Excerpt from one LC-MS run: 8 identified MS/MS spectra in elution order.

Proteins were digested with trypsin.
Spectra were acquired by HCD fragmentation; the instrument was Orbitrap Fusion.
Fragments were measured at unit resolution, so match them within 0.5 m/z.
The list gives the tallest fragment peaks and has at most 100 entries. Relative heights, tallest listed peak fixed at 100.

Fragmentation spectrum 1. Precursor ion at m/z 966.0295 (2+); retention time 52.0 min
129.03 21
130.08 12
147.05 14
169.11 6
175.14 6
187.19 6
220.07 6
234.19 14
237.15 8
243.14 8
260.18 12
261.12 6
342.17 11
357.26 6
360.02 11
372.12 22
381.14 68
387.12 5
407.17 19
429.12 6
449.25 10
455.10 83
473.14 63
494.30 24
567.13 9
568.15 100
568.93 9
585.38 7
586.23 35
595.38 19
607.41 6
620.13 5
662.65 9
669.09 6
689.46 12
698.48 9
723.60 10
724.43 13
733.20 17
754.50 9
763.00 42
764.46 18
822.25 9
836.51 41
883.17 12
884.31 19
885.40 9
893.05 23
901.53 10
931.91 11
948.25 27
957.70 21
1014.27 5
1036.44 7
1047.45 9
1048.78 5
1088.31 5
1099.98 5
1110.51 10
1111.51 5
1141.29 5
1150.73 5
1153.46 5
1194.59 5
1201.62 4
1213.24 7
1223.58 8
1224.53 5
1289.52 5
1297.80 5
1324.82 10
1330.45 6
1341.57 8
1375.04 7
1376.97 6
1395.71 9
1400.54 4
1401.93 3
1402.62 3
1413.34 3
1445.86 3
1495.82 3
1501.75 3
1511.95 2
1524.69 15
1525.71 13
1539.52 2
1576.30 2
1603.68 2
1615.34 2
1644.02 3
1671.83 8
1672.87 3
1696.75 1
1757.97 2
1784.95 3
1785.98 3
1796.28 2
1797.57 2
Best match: KVEERELPELTAEFIK - 99%
Bonds covered: 11 of 15; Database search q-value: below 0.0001; Residues the ladder does not order: K1-E3, E6-L7, P8-E9
Peak labels:
m/z 763.00: b13²⁺
m/z 836.51: b14²⁺
m/z 893.05: b15²⁺ or y15-H2O²⁺
m/z 129.03: y1-H2O
m/z 884.31: b7
m/z 407.17: y3
m/z 1524.69: b13
m/z 147.05: y1
m/z 1525.71: b13 M+1
m/z 260.18: y2
m/z 1110.51: b9
m/z 723.60: y12²⁺
m/z 1324.82: b11
m/z 1395.71: b12
m/z 1047.45: y9
m/z 698.48: b12²⁺
m/z 885.40: b7 M+1
m/z 243.14: y2-NH3
m/z 1223.58: b10
m/z 1671.83: b14
m/z 357.26: b3
m/z 607.41: y5
m/z 1289.52: y11
m/z 1224.53: b10 M+1
m/z 1111.51: b9 M+1
m/z 1672.87: b14 M+1
m/z 1445.86: y12

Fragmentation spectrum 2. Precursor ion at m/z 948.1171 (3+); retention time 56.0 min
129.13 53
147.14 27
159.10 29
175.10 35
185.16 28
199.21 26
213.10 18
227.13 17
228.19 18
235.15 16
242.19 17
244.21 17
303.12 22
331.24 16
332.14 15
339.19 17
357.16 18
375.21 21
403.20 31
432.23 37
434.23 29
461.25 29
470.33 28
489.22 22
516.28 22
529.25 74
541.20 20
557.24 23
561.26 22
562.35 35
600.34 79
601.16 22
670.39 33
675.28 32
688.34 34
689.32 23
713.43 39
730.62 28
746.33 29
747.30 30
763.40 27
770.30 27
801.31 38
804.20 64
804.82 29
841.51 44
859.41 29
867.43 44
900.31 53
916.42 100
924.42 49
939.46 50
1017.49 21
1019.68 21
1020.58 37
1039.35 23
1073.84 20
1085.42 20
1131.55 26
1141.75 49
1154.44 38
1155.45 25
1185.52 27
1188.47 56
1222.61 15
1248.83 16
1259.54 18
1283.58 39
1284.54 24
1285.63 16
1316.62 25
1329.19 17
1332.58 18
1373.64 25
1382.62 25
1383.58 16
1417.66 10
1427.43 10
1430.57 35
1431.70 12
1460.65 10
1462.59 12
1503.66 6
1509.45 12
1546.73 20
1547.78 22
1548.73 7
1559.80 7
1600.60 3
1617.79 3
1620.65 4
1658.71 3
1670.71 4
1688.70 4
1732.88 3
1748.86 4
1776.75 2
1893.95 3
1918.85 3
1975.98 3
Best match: VSSGTEPNRAWFQVEDDGPGIAPEQR - 99%
Bonds covered: 15 of 25; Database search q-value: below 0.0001; Residues the ladder does not order: V1-G4, T5-E6, P7-W11, P23-E24
Peak labels:
m/z 600.34: y5
m/z 529.25: y4
m/z 1141.75: y20²⁺
m/z 924.42: y9
m/z 867.43: y8
m/z 1283.58: y12
m/z 713.43: y6
m/z 1154.44: y11
m/z 432.23: y3 or b5
m/z 175.10: y1
m/z 747.30: y14-NH3²⁺ or y14-H2O²⁺
m/z 434.23: y8²⁺
m/z 159.10: Imm-W
m/z 1185.52: b11
m/z 770.30: y7
m/z 1155.45: y11 M+1
m/z 1382.62: y13
m/z 1284.54: y12 M+1
m/z 303.12: y2
m/z 561.26: b6
m/z 601.16: y5 M+1
m/z 357.16: y6²⁺
m/z 1332.58: b12
m/z 1383.58: y13 M+1
m/z 331.24: b4
m/z 1460.65: b13
m/z 1559.80: b14
m/z 1688.70: b15
m/z 1670.71: b15-H2O
m/z 1918.85: b17
m/z 1975.98: b18

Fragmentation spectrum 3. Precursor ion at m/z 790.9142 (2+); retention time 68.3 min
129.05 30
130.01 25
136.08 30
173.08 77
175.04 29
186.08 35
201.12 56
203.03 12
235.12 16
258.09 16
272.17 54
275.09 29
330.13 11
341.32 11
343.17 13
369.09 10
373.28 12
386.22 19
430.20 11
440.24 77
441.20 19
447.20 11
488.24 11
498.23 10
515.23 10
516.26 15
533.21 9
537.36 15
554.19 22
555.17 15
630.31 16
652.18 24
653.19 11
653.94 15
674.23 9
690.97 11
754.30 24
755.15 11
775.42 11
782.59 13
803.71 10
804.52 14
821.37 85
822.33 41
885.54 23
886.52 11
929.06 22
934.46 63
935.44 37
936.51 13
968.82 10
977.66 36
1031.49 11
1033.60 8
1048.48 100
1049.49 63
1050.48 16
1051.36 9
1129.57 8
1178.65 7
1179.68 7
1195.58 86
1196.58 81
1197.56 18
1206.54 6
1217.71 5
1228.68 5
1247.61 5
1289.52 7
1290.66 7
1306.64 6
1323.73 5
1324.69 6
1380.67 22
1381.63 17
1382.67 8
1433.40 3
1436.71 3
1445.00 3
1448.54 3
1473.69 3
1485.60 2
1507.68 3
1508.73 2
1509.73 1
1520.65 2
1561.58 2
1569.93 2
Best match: AEGKFTVPASHSPPR - 98%
Bonds covered: 6 of 14; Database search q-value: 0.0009; Residues the ladder does not order: A1-E2, T6-P13
Peak labels:
m/z 1048.48: y10
m/z 1195.58: y11
m/z 1196.58: y11 M+1
m/z 173.08: a2
m/z 1049.49: y10 M+1
m/z 201.12: b2
m/z 272.17: y2
m/z 175.04: y1
m/z 1380.67: y13
m/z 386.22: b4
m/z 1381.63: y13 M+1
m/z 258.09: b3
m/z 516.26: b5-NH3
m/z 690.97: y13²⁺
m/z 1031.49: y10-NH3
m/z 515.23: b5-H2O
m/z 369.09: b4-NH3 or y3
m/z 533.21: b5
m/z 1178.65: y11-NH3
m/z 1306.64: y12-NH3
m/z 1323.73: y12

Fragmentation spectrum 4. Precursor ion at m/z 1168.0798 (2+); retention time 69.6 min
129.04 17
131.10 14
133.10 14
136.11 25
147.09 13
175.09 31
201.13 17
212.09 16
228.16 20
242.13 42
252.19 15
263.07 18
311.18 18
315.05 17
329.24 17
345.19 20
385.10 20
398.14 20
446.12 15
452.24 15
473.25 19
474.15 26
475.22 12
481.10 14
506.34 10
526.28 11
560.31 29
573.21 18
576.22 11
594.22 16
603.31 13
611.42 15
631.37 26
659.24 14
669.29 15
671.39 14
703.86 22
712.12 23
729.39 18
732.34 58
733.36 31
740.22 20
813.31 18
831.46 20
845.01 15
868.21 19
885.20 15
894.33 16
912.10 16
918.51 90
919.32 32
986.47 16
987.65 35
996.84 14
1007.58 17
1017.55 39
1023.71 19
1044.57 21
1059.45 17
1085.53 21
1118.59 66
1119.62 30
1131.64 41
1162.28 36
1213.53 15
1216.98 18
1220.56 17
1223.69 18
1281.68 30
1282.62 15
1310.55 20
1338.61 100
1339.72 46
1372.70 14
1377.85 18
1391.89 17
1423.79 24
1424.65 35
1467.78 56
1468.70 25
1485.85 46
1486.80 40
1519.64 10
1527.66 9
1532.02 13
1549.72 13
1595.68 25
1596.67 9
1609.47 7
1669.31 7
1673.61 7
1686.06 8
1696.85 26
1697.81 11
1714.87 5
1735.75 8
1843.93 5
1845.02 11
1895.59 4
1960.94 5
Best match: LQSYFTQEGYTVSVTASGAGLR - 99%
Bonds covered: 18 of 21; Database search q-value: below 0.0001; Residues the ladder does not order: L1-Q2, G18-A19, G20-L21
Peak labels:
m/z 1338.61: y14
m/z 918.51: y10
m/z 1118.59: y12
m/z 732.34: y8
m/z 1467.78: y15
m/z 1339.72: y14 M+1
m/z 242.13: b2
m/z 1017.55: y11
m/z 919.32: y10 M+1
m/z 175.09: y1
m/z 733.36: y8 M+1
m/z 1281.68: y13
m/z 1119.62: y12 M+1
m/z 560.31: y6
m/z 1696.85: y17
m/z 631.37: y7
m/z 474.15: b4-H2O
m/z 1595.68: y16
m/z 1468.70: y15 M+1
m/z 136.11: Imm-Y
m/z 740.22: b6
m/z 345.19: y3
m/z 398.14: y4-H2O
m/z 831.46: y9
m/z 473.25: y5
m/z 311.18: b3-H2O
m/z 329.24: b3
m/z 1282.62: y13 M+1
m/z 1697.81: y17 M+1
m/z 1596.67: y16 M+1
m/z 1843.93: y18

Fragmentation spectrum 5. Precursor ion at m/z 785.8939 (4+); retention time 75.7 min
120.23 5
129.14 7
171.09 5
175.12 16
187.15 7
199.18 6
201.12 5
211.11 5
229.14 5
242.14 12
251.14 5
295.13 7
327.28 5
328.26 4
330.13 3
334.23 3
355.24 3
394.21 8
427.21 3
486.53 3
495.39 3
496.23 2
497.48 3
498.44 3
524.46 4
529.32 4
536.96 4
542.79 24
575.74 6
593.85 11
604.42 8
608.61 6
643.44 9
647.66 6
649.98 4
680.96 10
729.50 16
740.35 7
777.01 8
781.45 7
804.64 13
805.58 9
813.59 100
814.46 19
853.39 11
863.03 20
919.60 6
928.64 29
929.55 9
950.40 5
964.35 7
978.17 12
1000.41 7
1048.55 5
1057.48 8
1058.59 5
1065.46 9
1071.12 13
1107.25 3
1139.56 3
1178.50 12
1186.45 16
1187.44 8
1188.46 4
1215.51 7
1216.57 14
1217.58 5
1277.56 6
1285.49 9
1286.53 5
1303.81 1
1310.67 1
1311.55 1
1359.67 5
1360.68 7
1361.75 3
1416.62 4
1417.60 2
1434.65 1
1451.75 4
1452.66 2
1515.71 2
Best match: LHNMEDLFGEVMVPTEEVVEIRGGQRR - 99%
Bonds covered: 12 of 26; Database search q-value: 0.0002; Residues the ladder does not order: L1-H2, N3-D6, P14-E16, E17-I21, R22-R26
Peak labels:
m/z 813.59: y14²⁺
m/z 928.64: y16²⁺
m/z 542.79: y14³⁺
m/z 863.03: y15²⁺
m/z 1186.45: b10
m/z 175.12: y1
m/z 729.50: y6
m/z 804.64: y14-H2O²⁺
m/z 1071.12: y19²⁺
m/z 978.17: y17²⁺
m/z 593.85: b10²⁺
m/z 853.39: b7
m/z 643.44: b11²⁺
m/z 1285.49: b11
m/z 1187.44: b10 M+1
m/z 1057.48: b9
m/z 1000.41: b8
m/z 740.35: b6
m/z 120.23: Imm-F
m/z 251.14: b2
m/z 1058.59: b9 M+1
m/z 1286.53: b11 M+1
m/z 1416.62: b12
m/z 529.32: b9²⁺
m/z 649.98: y11²⁺
m/z 427.21: b7²⁺
m/z 1417.60: b12 M+1
m/z 1515.71: b13

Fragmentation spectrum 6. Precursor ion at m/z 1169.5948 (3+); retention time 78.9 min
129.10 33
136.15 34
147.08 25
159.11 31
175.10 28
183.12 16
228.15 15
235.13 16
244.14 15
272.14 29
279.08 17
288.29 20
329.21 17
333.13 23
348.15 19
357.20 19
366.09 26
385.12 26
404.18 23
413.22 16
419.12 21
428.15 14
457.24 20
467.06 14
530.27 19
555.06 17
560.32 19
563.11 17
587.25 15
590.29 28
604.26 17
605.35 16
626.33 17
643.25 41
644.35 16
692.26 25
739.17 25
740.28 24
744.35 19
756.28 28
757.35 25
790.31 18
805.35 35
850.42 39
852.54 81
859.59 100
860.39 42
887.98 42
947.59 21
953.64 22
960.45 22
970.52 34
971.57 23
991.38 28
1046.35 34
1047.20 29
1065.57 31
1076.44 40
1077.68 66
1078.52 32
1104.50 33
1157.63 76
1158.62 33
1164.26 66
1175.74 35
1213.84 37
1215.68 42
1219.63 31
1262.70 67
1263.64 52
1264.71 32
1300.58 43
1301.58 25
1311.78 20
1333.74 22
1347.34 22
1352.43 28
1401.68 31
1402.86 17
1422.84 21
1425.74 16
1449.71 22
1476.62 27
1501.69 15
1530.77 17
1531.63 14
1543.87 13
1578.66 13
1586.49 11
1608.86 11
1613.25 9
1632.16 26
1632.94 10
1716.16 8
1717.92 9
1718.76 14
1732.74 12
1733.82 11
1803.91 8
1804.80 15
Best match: TRAYAEIWLDQEKVATTDEEPILGQTYLPR - 99%
Bonds covered: 18 of 29; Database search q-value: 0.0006; Residues the ladder does not order: T1-A3, Y4-A5, Q11-E12, K13-V14, P21-I22, L23-Q25, T26-Y27
Peak labels:
m/z 852.54: b14²⁺
m/z 1157.63: y10
m/z 887.98: b15²⁺
m/z 805.35: b7
m/z 1175.74: b20²⁺
m/z 1046.35: b18²⁺
m/z 136.15: Imm-Y
m/z 1158.62: y10 M+1
m/z 1104.50: b9
m/z 1219.63: b10
m/z 159.11: Imm-W
m/z 272.14: y2
m/z 175.10: y1
m/z 991.38: b8
m/z 1476.62: b12
m/z 385.12: y3
m/z 692.26: b6
m/z 953.64: b25³⁺
m/z 947.59: y8
m/z 530.27: y4-H2O
m/z 329.21: b3
m/z 563.11: b5
m/z 1530.77: y13
m/z 1531.63: y13 M+1
m/z 1732.74: y15
m/z 1733.82: y15 M+1
m/z 1803.91: y16

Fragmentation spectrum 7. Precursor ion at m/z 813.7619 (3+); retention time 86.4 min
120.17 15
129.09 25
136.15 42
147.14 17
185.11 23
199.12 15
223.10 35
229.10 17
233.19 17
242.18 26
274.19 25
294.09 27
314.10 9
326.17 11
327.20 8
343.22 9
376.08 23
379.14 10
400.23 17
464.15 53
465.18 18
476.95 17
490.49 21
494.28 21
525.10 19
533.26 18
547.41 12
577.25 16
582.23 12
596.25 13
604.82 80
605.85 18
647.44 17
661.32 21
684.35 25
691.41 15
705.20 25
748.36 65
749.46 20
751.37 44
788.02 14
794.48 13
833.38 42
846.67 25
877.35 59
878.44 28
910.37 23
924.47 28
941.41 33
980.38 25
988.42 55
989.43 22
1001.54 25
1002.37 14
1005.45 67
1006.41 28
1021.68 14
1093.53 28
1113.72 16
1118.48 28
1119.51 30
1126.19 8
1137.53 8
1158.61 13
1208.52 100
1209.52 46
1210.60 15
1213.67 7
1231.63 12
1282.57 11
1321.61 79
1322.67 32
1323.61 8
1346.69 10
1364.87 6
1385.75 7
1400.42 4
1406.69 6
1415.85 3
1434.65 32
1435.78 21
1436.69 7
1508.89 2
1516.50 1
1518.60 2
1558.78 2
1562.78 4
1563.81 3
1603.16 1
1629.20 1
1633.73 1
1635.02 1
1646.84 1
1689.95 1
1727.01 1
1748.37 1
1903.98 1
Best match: YTNRGLQFLDLIQEGNIGLM(ox)K - 99%
Bonds covered: 16 of 20; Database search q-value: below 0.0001; Residues the ladder does not order: Y1-N3, R4-G5, G18-L19
Peak labels:
m/z 1208.52: b10
m/z 604.82: b10²⁺
m/z 1321.61: b11
m/z 1005.45: y9
m/z 748.36: y7
m/z 877.35: y8
m/z 988.42: b17²⁺
m/z 464.15: y4
m/z 1209.52: b10 M+1
m/z 136.15: Imm-Y
m/z 833.38: b7
m/z 1434.65: b12
m/z 1322.67: b11 M+1
m/z 924.47: y16²⁺
m/z 1006.41: y9 M+1
m/z 878.44: y8 M+1
m/z 1118.48: y10
m/z 1093.53: b9
m/z 294.09: y2
m/z 980.38: b8
m/z 846.67: b14²⁺
m/z 129.09: y1-H2O
m/z 705.20: b6
m/z 661.32: b11²⁺
m/z 1435.78: b12 M+1
m/z 749.46: y7 M+1
m/z 465.18: y4 M+1
m/z 147.14: y1
m/z 577.25: y5
m/z 691.41: y6
m/z 596.25: b10-NH3²⁺ or b10-H2O²⁺
m/z 547.41: b9²⁺
m/z 1231.63: y11
m/z 1346.69: y12
m/z 379.14: b3
m/z 1213.67: y11-H2O
m/z 1406.69: a12
m/z 1562.78: b13
m/z 1563.81: b13 M+1

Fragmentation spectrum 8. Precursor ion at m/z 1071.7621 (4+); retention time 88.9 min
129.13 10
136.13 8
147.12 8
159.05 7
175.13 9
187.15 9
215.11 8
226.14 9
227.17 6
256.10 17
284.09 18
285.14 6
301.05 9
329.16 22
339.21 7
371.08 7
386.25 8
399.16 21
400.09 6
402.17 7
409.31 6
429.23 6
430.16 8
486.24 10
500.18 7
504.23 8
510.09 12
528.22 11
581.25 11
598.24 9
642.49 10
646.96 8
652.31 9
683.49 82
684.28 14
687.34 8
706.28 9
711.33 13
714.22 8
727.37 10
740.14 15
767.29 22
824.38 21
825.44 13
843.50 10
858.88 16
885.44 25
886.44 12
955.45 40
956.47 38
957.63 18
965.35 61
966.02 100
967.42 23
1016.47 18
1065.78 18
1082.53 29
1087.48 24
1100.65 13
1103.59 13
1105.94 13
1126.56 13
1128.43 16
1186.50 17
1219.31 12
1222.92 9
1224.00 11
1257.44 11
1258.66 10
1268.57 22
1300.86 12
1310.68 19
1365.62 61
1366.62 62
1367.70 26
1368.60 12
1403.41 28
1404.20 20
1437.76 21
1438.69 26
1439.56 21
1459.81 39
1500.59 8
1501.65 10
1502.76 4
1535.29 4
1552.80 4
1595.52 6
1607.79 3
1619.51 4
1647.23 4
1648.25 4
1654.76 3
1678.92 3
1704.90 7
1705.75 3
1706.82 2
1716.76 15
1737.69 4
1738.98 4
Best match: KGVTPDIVM(ox)PTGNEETETGEKFEDNALPWDSIDAATYVK - 99%
Bonds covered: 16 of 38; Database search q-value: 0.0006; Residues the ladder does not order: K1-G2, V3-T4, P5-D6, M9-P10, T11-T16, E17-L27, S31-I32, A35-T36, Y37-V38
Peak labels:
m/z 683.49: y12²⁺
m/z 1366.62: y37³⁺
m/z 1365.62: y12
m/z 1459.81: b27²⁺
m/z 1082.53: y10
m/z 1438.69: b14-NH3
m/z 967.42: y9
m/z 1268.57: y11
m/z 767.29: y7
m/z 1437.76: b14-H2O
m/z 1439.56: b14-NH3 M+1
m/z 711.33: b7
m/z 581.25: y5
m/z 528.22: b10²⁺
m/z 843.50: b16²⁺
m/z 129.13: y1-H2O
m/z 598.24: b6
m/z 652.31: y6
m/z 147.12: y1
m/z 386.25: b4
m/z 136.13: Imm-Y
m/z 159.05: Imm-W
m/z 409.31: y3
m/z 1737.69: y31²⁺